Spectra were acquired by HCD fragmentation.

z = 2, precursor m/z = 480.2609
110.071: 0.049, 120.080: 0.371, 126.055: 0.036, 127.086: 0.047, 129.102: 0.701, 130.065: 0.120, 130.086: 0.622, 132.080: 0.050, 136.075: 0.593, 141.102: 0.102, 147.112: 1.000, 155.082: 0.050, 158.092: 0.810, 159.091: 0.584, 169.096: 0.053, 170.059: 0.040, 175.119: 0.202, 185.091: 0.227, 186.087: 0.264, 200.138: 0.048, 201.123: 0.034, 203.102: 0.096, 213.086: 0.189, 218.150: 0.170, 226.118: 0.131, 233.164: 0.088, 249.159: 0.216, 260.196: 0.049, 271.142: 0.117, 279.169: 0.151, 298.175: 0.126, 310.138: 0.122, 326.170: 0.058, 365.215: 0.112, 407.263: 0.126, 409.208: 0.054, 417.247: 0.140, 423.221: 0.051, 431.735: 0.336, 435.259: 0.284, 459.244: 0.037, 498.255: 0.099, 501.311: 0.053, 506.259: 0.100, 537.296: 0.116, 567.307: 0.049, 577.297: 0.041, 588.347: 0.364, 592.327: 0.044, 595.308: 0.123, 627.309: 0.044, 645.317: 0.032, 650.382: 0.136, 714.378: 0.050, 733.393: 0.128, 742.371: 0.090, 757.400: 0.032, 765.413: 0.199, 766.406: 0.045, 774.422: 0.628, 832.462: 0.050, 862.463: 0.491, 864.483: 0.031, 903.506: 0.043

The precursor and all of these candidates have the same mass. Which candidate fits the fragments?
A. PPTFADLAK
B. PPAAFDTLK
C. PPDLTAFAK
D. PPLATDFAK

Answer: C, PPDLTAFAK.

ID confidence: 0.99
Fragment assignments: [(147.112, "y1+"), (129.102, "y1-H2O+"), (130.086, "y1-NH3+"), (862.463, "y8+"), (120.080, "imm. F"), (431.735, "y8++"), (765.413, "y7+"), (218.150, "y2+"), (650.382, "y6+"), (595.308, "b6+"), (310.138, "b3+"), (537.296, "y5+"), (365.215, "y3+"), (506.259, "b5-H2O+"), (498.255, "int(PDLTA)"), (742.371, "b7+"), (326.170, "int(PDL)"), (423.221, "b4+"), (714.378, "a7+"), (567.307, "a6+"), (200.138, "y2-H2O+"), (577.297, "b6-H2O+"), (201.123, "y2-NH3+"), (645.317, "int(PDLTAF)")]